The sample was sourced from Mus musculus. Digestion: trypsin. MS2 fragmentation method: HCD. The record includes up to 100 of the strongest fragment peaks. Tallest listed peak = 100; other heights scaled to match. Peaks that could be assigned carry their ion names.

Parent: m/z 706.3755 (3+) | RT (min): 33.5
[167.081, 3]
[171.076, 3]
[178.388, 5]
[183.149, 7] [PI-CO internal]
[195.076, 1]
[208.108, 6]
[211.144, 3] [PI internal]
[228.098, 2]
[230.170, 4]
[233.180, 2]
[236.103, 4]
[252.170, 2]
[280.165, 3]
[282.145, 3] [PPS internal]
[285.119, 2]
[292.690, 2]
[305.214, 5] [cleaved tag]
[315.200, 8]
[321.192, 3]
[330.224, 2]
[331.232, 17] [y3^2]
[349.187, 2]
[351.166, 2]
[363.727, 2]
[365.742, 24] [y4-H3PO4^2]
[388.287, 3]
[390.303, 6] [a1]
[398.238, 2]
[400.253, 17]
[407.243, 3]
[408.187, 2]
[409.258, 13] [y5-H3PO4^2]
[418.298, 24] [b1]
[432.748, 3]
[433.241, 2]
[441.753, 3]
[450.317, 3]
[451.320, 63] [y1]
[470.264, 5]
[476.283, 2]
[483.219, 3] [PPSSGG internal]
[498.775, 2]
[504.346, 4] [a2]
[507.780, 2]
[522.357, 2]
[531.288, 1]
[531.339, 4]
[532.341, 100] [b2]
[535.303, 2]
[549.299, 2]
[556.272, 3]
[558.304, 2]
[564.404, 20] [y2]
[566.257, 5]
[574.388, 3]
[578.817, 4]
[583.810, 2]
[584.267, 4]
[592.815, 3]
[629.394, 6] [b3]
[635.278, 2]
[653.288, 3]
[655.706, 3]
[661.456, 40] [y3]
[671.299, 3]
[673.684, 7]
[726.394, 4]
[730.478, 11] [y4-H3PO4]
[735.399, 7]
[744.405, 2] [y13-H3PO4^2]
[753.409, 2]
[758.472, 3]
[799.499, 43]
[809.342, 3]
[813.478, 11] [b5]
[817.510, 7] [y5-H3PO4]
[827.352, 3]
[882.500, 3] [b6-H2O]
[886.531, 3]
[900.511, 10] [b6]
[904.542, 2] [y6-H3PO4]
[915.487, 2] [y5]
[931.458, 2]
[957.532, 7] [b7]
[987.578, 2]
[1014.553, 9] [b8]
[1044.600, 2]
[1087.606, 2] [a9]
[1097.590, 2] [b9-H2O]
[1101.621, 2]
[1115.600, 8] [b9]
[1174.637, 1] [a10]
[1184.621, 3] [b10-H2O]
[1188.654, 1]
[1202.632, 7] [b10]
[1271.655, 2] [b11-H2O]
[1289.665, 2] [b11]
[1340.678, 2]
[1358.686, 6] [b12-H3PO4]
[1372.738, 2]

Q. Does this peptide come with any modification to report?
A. Yes, specifically a TMTpro tag on the N-terminus, phosphorylation on S12 and a TMTpro tag on K15.

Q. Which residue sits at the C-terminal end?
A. Lysine, K.

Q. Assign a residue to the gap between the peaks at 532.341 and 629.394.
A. The residue mass of proline (P) is 97.053, which matches the gap of 97.053.

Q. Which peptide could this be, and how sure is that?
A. (+304.21)-INPPSSGGTSSS(+79.97)PIK(+304.21)
Match confidence: very high, 99%
Other contenders: -

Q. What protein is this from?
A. POU domain, class 2, transcription factor 1 (Pou2f1, P25425), residues 440 to 454.

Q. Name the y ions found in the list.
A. y1, y2, y3 and y5.

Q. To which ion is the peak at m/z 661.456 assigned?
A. The peak at m/z 661.456 comes from y3, that is, the last 3 residues (PIK), charge 1+.